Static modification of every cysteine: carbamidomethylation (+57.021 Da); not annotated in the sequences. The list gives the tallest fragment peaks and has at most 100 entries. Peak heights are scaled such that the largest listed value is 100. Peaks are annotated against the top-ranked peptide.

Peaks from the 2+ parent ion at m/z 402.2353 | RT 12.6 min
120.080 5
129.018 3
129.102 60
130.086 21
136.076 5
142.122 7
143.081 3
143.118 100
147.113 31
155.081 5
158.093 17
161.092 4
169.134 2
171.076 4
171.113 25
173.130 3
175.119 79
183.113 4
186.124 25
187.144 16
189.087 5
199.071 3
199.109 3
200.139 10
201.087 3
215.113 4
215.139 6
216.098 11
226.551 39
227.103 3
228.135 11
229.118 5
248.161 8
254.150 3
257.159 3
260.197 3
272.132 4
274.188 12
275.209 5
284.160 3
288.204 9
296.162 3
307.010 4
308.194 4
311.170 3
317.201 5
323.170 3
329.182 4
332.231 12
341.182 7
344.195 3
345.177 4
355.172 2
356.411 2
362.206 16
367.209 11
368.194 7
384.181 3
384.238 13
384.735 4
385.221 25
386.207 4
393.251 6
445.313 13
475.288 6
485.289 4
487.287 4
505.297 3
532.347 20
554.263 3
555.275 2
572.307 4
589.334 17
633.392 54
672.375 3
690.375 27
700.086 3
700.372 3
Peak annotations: 147.113: y1, 248.161: y2, 362.206: y3, 475.288: y4, 589.334: y5, 690.375: y6, 215.139: b2, 329.182: b3, 129.102: y1-H2O, 130.086: y1-NH3, 344.195: y3-H2O, 345.177: y3-NH3, 572.307: y5-NH3, 311.170: b3-H2O, 187.144: a2
ID: ITNINTK (secure, 99%)
Formula: C34H62N10O12
Calculated monoisotopic mass: 802.4549 Da
Mass error: +1.5 ppm
Intensity explained: 25%
Bonds covered: 6 of 6
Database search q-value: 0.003
Stretches of unproven order: none

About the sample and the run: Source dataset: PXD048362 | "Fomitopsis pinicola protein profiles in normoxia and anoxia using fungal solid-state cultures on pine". The sample was taken from Fomitopsis pinicola. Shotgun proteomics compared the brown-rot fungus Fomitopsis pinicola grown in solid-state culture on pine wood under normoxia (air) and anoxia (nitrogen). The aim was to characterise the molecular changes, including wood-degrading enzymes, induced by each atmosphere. The proteins had been digested by trypsin. Note that the instrument was Orbitrap Exploris 480.